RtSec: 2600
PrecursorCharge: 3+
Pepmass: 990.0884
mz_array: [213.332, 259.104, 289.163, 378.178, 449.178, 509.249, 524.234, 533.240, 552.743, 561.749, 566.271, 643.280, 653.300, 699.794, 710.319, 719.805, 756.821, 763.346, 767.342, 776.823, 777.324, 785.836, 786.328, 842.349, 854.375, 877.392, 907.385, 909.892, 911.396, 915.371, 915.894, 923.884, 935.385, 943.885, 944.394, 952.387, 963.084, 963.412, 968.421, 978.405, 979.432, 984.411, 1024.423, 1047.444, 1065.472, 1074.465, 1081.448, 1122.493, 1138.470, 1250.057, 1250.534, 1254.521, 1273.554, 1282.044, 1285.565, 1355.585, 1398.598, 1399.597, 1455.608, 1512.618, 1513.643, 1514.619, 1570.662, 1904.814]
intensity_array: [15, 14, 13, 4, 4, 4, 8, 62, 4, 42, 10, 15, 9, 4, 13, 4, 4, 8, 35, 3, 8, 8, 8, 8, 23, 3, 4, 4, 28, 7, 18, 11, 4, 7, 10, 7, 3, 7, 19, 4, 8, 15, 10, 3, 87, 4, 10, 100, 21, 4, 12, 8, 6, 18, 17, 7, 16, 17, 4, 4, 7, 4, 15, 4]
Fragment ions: {"b3": 259.104, "y3": 289.163, "y5": 509.249, "y13-H2O++": 524.234, "y13++": 533.240, "y14-H2O++": 552.743, "y14++": 561.749, "y6": 566.271, "y15++": 643.280, "y7": 653.300, "b14++": 699.794, "y8": 710.319, "b16++": 756.821, "b8": 763.346, "y9": 767.342, "b17-NH3++": 776.823, "y19-NH3++": 777.324, "y19++": 785.836, "b18++": 842.349, "y10": 854.375, "b9": 877.392, "y21-NH3++": 907.385, "y11": 911.396, "b19-NH3++": 915.371, "y21++": 915.894, "b19++": 923.884, "b20-NH3++": 943.885, "y22++": 944.394, "b20++": 952.387, "y12": 968.421, "p-NH3+++": 984.411, "b10": 1024.423, "y13": 1065.472, "b12-CH4SO": 1074.465, "b11": 1081.448, "y14": 1122.493, "b12": 1138.470, "y29++": 1282.044, "y15": 1285.565, "y30++": 1355.585, "b14": 1398.598, "y16": 1399.597, "b15": 1455.608, "b16": 1512.618, "y18": 1513.643, "y19": 1570.662}
Interpretation: SGNFGGSRNM(ox)GGPYGGGNYGPGGSGGSGGYGGR
Match confidence: 99%
PTMs: oxidation on M10 | Monoisotopic mass: 2967.2339 Da | Intensity explained: 88% | Bonds covered: 23 of 32 | Neutral mass: 2967.243 Da | Order not shown by the fragments: S1-N3, G5-R8, P13-Y14, G29-Y30, G31-R33

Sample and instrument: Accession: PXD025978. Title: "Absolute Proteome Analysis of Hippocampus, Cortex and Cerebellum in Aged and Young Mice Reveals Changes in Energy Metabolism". Species of origin: Mus musculus. Experimental condition: strain: C57BL/10J; extract: SDS lysate, MED FASP LysC and trypsin digest. The sample was digested using trypsin. Tandem mass spectra were obtained on Q Exactive HF by means of HCD fragmentation.